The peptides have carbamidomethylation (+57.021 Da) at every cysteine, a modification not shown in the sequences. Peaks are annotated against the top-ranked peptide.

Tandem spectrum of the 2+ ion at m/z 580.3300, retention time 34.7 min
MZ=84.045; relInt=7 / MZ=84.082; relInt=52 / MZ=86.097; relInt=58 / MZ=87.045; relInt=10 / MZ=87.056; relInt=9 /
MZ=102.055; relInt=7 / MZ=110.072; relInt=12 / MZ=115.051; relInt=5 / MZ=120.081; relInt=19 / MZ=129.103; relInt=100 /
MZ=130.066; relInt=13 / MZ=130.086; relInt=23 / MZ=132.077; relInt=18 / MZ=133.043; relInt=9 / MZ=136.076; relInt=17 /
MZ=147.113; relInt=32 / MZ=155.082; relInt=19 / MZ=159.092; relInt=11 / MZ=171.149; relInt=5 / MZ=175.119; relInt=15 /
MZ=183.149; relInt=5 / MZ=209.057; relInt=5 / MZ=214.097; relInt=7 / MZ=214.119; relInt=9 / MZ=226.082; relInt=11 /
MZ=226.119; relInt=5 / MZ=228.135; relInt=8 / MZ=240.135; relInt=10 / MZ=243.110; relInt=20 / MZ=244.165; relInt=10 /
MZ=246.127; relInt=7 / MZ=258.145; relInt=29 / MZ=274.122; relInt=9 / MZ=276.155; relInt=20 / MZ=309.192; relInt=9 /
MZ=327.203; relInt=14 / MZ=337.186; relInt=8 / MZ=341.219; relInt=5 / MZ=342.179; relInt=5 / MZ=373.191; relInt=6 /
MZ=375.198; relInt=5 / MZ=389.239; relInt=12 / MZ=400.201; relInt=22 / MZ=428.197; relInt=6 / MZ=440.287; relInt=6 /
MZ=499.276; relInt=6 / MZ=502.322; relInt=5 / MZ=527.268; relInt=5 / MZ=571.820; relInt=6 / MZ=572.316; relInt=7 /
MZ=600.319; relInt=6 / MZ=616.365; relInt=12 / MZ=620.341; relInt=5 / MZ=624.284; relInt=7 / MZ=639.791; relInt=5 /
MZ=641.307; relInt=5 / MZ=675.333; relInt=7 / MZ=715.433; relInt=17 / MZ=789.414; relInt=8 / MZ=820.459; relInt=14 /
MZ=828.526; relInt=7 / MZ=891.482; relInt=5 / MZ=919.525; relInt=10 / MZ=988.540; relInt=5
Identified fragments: y1 = 147.113 | y2 = 276.155 | y3 = 389.239 | y4 = 502.322 | y5 = 616.365 | y6 = 715.433 | y8 = 988.540 | y1-H2O = 129.103 | y1-NH3 = 130.086 | y2-H2O = 258.145 | b3-NH3 = 428.197 | b4-NH3 = 527.268 | b5-NH3 = 641.307 | prec-NH3^2+ = 571.820 | LVN internal = 327.203 | NLI internal = 341.219 | CLV internal = 373.191 | LVNL internal = 440.287 | immonium E-H2O = 84.045 | immonium K-NH3 = 84.082 | immonium L/I = 86.097 | immonium N = 87.056 | immonium E = 102.055 | immonium C(cam) = 133.043
Leading candidate: [+43.0058]-KCLVNLIEK
Estimated confidence: 0.99
Molecular formula: C50H90N14O15S
Precursor error: +2.0 ppm
Share of listed intensity explained: 54%
Cleavages seen: 7 of 8
Protein's organism: Homo sapiens
Observed mass: 1158.645 Da
Order not fixed by the main ion series: C2-L3

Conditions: Sample source (organism): Homo sapiens. The sample: material: lung tissue; clinical group: adjacent non-tumor lung; method: label-free LC-MS/MS, Q Exactive, basic reversed-phase fractionation; fraction: bRPLC fraction 08. The digestion used trypsin. Fragmentation = HCD.